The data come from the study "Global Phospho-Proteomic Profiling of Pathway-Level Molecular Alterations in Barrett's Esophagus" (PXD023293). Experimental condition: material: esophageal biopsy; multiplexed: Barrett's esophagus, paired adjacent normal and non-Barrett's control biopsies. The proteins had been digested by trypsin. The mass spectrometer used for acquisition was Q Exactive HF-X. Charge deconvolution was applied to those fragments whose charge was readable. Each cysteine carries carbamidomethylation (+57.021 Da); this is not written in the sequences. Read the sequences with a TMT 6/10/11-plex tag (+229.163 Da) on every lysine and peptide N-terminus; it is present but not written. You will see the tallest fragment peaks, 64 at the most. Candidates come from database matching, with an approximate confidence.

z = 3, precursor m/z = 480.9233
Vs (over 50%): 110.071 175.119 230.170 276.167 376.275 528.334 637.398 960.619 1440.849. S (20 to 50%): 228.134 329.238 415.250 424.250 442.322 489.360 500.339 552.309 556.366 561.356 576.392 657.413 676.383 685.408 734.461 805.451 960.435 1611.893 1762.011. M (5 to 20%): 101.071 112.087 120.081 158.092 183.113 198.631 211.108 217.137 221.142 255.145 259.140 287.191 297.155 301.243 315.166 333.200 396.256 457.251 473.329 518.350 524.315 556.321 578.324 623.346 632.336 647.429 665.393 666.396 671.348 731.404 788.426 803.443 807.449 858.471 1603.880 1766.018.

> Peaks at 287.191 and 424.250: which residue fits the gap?
With a residue mass of 137.059, histidine (H) matches the gap of 137.059.

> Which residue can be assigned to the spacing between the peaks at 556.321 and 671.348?
The residue mass of aspartate (D) is 115.027, which matches the gap of 115.027.

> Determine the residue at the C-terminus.
Arginine (R).

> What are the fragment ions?
* 101.071 = imm. Q
* 110.071 = imm. H
* 112.087 = imm. R-NH3
* 120.081 = imm. F
* 158.092 = y1-NH3
* 175.119 = y1
* 230.170 = whole tag
* 255.145 = y2-NH3
* 287.191 = b1
* 297.155 = y8^3+
* 396.256 = a2
* 424.250 = b2
* 457.251 = y4
* 524.315 = a3
* 552.309 = b3
* 556.321 = y5
* 623.346 = b4
* 671.348 = y6

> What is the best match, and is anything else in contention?
GHQAFDVGQPR, probability 0.99